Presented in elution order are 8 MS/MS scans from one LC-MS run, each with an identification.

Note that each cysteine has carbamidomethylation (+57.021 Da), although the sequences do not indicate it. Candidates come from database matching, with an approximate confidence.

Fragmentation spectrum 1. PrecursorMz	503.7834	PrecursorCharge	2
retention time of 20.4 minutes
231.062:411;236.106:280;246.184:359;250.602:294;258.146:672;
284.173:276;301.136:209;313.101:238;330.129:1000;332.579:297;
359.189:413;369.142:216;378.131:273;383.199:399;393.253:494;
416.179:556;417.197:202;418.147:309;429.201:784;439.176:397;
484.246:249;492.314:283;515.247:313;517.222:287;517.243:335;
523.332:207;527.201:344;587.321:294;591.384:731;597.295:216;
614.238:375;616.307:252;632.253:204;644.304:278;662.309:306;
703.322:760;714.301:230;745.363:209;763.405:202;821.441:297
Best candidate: GKDDVVFVK
Assignment confidence: 99%
PTMs: none
Chemical formula: C46H75N11O14
Mass error: +2.7 ppm
Intensity explained: 35%
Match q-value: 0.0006
Peak identities: y2 (246.18), internal DDV (330.13), y3 (393.25), b4 (416.18), internal DDVV (429.20), y4 (492.31), b5 (515.25), y5 (591.38), b6-NH3 (597.30), y7 (821.44)

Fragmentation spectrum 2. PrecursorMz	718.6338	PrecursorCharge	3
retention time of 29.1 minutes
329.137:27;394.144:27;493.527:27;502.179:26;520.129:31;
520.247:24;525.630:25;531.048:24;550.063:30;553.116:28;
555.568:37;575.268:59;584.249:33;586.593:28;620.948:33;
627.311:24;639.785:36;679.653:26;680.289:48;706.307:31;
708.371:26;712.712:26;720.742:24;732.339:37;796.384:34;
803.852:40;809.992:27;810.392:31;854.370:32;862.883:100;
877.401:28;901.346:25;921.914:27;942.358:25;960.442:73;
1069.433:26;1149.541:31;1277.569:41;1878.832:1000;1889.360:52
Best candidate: DCPGTCSVEGGSHINTYDGK
Assignment confidence: 90%
PTMs: only the fixed ones
Chemical formula: C86H132N26O35S2
Mass error: +0.3 ppm
Intensity explained: 57%
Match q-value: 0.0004
Peak identities: y6-NH3 (680.29), y14^2 (732.34), y15-NH3^2 (803.85), y7 (810.39), y16-NH3^2 (854.37), y16^2 (862.88), y12 (1277.57), y18 (1878.83)

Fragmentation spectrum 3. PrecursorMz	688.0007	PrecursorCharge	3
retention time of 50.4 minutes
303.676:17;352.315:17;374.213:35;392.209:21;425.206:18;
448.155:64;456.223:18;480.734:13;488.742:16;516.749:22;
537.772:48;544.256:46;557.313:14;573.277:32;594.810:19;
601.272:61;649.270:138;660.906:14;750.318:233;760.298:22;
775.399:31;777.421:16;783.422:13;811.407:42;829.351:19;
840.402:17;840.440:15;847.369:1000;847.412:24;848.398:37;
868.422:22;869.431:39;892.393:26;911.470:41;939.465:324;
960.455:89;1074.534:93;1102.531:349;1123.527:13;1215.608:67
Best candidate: YAATHGPIGAYIPTCDAAGR
Assignment confidence: 99%
PTMs: only the fixed ones
Chemical formula: C90H136N26O28S
Mass error: +3.1 ppm
Intensity explained: 84%
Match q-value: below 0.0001
Peak identities: y4 (374.21), y9^2 (480.73), b5 (544.26), a6 (573.28), b6 (601.27), y6 (649.27), y7 (750.32), b8 (811.41), y8-H2O (829.35), a9 (840.44), y8 (847.37), b9 (868.42), a10 (911.47), b10 (939.47), y9 (960.46), a11 (1074.53), b11 (1102.53), y10 (1123.53), b12 (1215.61)

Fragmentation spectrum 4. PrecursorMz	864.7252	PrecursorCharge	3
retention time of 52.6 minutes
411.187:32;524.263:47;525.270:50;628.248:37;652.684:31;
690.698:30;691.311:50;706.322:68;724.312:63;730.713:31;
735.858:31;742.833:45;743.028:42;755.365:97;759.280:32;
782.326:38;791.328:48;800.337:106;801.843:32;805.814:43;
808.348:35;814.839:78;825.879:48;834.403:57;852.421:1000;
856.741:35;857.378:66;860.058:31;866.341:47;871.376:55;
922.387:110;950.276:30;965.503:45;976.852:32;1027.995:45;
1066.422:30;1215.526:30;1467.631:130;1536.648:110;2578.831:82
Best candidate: WSHIPQCIDENSCIPPDNPNAK
Assignment confidence: 90%
PTMs: only the fixed ones
Chemical formula: C110H166N32O37S2
Mass error: +0.2 ppm
Intensity explained: 47%
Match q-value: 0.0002
Peak identities: b4 (524.26), y7 (755.37), b13-NH3^2 (805.81), y8-H2O (834.40), y8 (852.42), y9 (965.50), b12 (1467.63)

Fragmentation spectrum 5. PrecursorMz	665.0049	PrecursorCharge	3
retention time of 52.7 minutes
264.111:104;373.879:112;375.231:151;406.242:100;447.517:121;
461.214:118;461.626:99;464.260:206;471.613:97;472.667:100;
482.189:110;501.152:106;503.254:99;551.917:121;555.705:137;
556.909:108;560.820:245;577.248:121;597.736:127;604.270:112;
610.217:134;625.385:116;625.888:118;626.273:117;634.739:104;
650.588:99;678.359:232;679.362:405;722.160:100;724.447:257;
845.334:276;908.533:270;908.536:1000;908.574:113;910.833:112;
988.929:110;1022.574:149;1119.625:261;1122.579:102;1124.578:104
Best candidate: SLEDQETAPNPSVHLSLR
Assignment confidence: 90%
PTMs: none
Chemical formula: C84H137N25O31
Mass error: +0.8 ppm
Intensity explained: 20%
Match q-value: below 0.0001
Peak identities: y3 (375.23), y7^2 (406.24), y5 (625.39), y6 (724.45), y8 (908.53), y9 (1022.57), y10 (1119.63)

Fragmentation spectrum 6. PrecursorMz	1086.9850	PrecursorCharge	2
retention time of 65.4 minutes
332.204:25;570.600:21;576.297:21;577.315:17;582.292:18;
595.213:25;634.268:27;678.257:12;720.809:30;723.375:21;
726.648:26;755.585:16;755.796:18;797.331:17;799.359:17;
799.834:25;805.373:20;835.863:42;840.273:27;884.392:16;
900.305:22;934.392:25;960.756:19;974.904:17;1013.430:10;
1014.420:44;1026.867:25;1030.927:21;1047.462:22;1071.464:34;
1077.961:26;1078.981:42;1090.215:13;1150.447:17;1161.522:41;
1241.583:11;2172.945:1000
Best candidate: LIYDAFCENLHYNEDEK
Assignment confidence: 90%
PTMs: only the fixed ones
Chemical formula: C96H137N23O33S
Mass error: +3.9 ppm
Intensity explained: 66%
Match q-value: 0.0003
Peak identities: b5 (576.30), y5 (634.27), b6 (723.38), y6 (797.33), y7 (934.39), y8 (1047.46), p-H2O^2 (1077.96), y9 (1161.52), p (2172.95)

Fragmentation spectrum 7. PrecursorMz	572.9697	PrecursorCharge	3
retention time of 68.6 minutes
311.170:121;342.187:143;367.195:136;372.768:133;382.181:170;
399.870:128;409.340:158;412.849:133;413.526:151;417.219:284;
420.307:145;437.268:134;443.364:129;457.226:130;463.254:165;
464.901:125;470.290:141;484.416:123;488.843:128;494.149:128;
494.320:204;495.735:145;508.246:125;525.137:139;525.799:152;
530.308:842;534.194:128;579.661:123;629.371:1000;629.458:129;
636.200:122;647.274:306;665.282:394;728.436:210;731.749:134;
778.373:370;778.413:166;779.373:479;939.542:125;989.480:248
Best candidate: DHPDSLIPNVVLGQGR
Assignment confidence: 90%
PTMs: none
Chemical formula: C74H121N23O24
Mass error: -4.8 ppm
Intensity explained: 49%
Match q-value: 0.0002
Peak identities: internal PNV (311.17), y3-H2O (342.19), y4 (417.22), y5 (530.31), b5-H2O (534.19), y6 (629.37), b6-H2O (647.27), b6 (665.28), y7 (728.44), b7 (778.37), y9 (939.54), b9 (989.48)

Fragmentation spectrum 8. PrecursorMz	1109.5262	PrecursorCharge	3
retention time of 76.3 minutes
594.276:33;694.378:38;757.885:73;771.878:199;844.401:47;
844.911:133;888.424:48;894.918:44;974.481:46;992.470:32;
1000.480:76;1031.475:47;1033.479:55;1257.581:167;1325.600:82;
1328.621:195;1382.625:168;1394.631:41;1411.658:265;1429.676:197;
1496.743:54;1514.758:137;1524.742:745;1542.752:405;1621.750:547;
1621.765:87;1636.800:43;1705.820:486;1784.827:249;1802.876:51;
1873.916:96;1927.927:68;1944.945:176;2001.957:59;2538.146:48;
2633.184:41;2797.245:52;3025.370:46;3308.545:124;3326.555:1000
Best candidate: SLHGTQYTSGPGAATIYPAAGGSDDWAYDLGVK
Assignment confidence: 90%
PTMs: none
Chemical formula: C148H216N38O50
Mass error: +1.2 ppm
Intensity explained: 87%
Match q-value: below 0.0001
Peak identities: y6 (694.38), b16^2 (771.88), b17-H2O^2 (844.40), b17-NH3^2 (844.91), b8 (888.42), b21-H2O^2 (992.47), b13 (1257.58), y12 (1325.60), b14 (1328.62), y13 (1382.63), b15-H2O (1411.66), b15 (1429.68), a16 (1514.76), b16-H2O (1524.74), b16 (1542.75), y16 (1621.75), b17 (1705.82), y17 (1784.83), b18 (1802.88), b19 (1873.92), b20-NH3 (1927.93), b20 (1944.95), b21 (2001.96), b27 (2633.18), p (3326.56)

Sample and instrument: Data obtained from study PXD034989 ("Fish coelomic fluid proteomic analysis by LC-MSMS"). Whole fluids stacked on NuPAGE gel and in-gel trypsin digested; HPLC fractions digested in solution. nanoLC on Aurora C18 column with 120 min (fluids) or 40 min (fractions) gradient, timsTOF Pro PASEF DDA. The enzyme used for digestion was trypsin. Which instrument? timsTOF Pro.